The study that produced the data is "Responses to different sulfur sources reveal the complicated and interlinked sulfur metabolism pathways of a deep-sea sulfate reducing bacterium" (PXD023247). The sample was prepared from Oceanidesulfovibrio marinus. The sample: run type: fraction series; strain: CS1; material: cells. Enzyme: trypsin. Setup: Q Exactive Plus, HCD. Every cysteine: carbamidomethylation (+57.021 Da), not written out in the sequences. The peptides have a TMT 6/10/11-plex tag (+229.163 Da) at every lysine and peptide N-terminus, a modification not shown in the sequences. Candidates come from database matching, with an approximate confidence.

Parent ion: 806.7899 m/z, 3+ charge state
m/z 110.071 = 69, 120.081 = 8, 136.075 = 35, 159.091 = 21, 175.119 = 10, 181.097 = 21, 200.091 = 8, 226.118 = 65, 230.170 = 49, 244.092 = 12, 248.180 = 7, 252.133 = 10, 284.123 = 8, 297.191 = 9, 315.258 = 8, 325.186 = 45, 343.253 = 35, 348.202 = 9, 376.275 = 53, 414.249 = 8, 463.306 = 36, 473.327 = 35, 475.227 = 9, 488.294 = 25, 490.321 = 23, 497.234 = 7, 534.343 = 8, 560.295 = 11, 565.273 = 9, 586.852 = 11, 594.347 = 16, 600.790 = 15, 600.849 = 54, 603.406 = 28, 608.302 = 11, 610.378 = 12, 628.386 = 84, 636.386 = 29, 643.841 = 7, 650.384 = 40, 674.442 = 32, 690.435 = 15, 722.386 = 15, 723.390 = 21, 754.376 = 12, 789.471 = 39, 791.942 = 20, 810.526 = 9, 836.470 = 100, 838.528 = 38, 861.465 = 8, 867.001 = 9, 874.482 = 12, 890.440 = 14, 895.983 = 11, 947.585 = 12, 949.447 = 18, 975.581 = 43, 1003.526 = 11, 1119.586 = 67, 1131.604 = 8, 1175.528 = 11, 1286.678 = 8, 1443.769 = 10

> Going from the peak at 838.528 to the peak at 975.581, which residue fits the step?
The gap amounts to 137.053; the matching residue is histidine (H) at residue mass 137.059.

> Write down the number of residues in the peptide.
Residues: 18.

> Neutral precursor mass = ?
Using (m/z − 1.00728) × 3, the mass is 2417.348 Da.

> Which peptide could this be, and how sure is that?
LLGDPIHPQVPADPEFSK
Probability correct: 99%

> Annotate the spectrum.
* 376.275 = y1
* 463.306 = y2
* 610.378 = y3
* 836.470 = y5
* 1119.586 = y8
* 560.295 = y8(2+)
* 1443.769 = y11
* 722.386 = y11(2+)
* 895.983 = y14(2+)
* 343.253 = b1
* 628.386 = b4
* 838.528 = b6
* 975.581 = b7
* 488.294 = b7(2+)
* 600.849 = b9(2+)
* 650.384 = b10(2+)
* 791.942 = b13(2+)
* 315.258 = a1
* 810.526 = a6
* 947.585 = a7
* 226.118 = internal PQ
* 284.123 = internal PAD
* 325.186 = internal PQV
* 348.202 = internal PIH
* 608.302 = internal PQVPAD
* 110.071 = Imm-H
* 120.081 = Imm-F
* 230.170 = tag ion

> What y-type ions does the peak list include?
y1, y2, y3, y5, y8, y11 and y14.

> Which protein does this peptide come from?
Uncharacterized protein (DQK91_07170, A0A6P1ZM83), residues 55 to 72.